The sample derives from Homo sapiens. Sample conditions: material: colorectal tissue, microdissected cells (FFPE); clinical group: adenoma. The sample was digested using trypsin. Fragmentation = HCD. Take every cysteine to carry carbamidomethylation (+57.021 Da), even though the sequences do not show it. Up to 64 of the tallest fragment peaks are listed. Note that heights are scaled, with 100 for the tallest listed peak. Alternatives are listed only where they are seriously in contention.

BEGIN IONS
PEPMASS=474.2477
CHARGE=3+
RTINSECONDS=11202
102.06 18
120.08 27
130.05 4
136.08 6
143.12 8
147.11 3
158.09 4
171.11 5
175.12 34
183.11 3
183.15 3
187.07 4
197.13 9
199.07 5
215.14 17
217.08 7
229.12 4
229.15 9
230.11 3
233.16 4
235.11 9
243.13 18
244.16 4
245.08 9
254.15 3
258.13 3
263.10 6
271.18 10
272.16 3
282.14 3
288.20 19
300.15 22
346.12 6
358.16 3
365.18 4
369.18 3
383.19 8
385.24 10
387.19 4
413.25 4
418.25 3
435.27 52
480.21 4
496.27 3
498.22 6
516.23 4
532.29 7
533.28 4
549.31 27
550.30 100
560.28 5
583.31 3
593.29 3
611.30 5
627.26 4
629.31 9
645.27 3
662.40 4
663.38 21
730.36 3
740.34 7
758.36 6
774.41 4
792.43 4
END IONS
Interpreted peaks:
y1	175.12
y2	288.20
y3	435.27
y4	550.30
y5	663.38
y6	792.43
b2	243.13
b3	300.15
b6	629.31
b7	758.36
y1-NH3	158.09
y2-NH3	271.18
y3-NH3	418.25
y4-H2O	532.29
y6-H2O	774.41
b3-H2O	282.14
b5-H2O	496.27
b6-H2O	611.30
b7-H2O	740.34
a2	215.14
a3	272.16
a7	730.36
int GL-CO	143.12
int GL	171.11
int EG	187.07
int TD-H2O	199.07
int TD	217.08
int IN(deam)	229.12
int N(deam)F-CO	235.11
int DE	245.08
int N(deam)F	263.10
int TDE	346.12
int DEI	358.16
int GLTD	387.19
E immonium	102.06
F immonium	120.08
Call: LEGLTDEIN(deam)FLR
P(correct): 99%
Monoisotopic mass: 1419.7246 Da | Precursor mass error: -2.3 ppm | Cleavages seen: 8 of 11 | From protein: Keratin, type II cytoskeletal 8 (KRT8, P05787) | Residues: 214-225 | Species: Homo sapiens | Order not shown by the fragments: L1-E2, L4-D6